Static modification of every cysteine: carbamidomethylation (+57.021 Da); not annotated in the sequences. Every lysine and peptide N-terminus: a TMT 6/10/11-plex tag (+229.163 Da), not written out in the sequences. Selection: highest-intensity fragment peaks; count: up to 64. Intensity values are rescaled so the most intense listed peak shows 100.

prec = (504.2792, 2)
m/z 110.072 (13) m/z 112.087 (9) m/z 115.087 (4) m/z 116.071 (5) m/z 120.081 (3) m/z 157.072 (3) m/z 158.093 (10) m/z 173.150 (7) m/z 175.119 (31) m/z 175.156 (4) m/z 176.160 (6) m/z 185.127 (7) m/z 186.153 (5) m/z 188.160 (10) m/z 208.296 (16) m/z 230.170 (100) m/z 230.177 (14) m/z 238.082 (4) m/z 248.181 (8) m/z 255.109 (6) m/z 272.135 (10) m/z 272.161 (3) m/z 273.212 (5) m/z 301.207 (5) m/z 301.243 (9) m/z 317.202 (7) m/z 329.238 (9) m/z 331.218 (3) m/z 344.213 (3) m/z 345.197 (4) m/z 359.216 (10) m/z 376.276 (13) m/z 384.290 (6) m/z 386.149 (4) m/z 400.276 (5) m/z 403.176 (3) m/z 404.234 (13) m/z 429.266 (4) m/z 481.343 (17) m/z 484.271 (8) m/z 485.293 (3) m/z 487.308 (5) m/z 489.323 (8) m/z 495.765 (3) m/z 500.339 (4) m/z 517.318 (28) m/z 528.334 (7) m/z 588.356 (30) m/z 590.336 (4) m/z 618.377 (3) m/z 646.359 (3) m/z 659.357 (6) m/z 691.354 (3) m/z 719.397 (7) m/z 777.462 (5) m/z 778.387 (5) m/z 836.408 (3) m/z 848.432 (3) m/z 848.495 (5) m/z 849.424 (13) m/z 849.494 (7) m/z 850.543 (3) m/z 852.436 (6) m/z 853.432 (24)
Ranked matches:
* SSLAMNR	95%
PTMs: only the fixed ones; Mass error: +0.6 ppm; Cleavages seen: 6 of 6; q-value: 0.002; Order not shown by the fragments: none
Identified fragments:
m/z 110.072 (13) [unknown] m/z 112.087 (9) [immonium R-17] m/z 115.087 (4) [unknown] m/z 116.071 (5) [unknown] m/z 120.081 (3) [unknown] m/z 157.072 (3) [unknown] m/z 158.093 (10) [y1-17] m/z 173.150 (7) [unknown] m/z 175.119 (31) [y1] m/z 175.156 (4) [unknown] m/z 176.160 (6) [unknown] m/z 185.127 (7) [unknown] m/z 186.153 (5) [unknown] m/z 188.160 (10) [unknown] m/z 208.296 (16) [unknown] m/z 230.170 (100) [intact tag] m/z 230.177 (14) [unknown] m/z 238.082 (4) [unknown] m/z 248.181 (8) [unknown] m/z 255.109 (6) [unknown] m/z 272.135 (10) [y2-17] m/z 272.161 (3) [SLA internal] m/z 273.212 (5) [unknown] m/z 301.207 (5) [unknown] m/z 301.243 (9) [unknown] m/z 317.202 (7) [b1] m/z 329.238 (9) [unknown] m/z 331.218 (3) [unknown] m/z 344.213 (3) [unknown] m/z 345.197 (4) [unknown] m/z 359.216 (10) [unknown] m/z 376.276 (13) [unknown] m/z 384.290 (6) [unknown] m/z 386.149 (4) [unknown] m/z 400.276 (5) [unknown] m/z 403.176 (3) [y3-17] m/z 404.234 (13) [b2] m/z 429.266 (4) [unknown] m/z 481.343 (17) [unknown] m/z 484.271 (8) [unknown] m/z 485.293 (3) [unknown] m/z 487.308 (5) [unknown] m/z 489.323 (8) [a3] m/z 495.765 (3) [precursor-17^2+] m/z 500.339 (4) [unknown] m/z 517.318 (28) [b3] m/z 528.334 (7) [unknown] m/z 588.356 (30) [b4] m/z 590.336 (4) [unknown] m/z 618.377 (3) [unknown] m/z 646.359 (3) [unknown] m/z 659.357 (6) [unknown] m/z 691.354 (3) [y6] m/z 719.397 (7) [b5] m/z 777.462 (5) [unknown] m/z 778.387 (5) [unknown] m/z 836.408 (3) [unknown] m/z 848.432 (3) [unknown] m/z 848.495 (5) [unknown] m/z 849.424 (13) [unknown] m/z 849.494 (7) [unknown] m/z 850.543 (3) [unknown] m/z 852.436 (6) [unknown] m/z 853.432 (24) [unknown]

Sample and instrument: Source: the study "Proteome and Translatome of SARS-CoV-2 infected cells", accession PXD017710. Sample species: Homo sapiens. Conditions of this sample: run type: fraction series; material: cells; fraction: 5. Protein digestion was performed with trypsin. Fragment spectra were generated by HCD and measured on Q Exactive HF.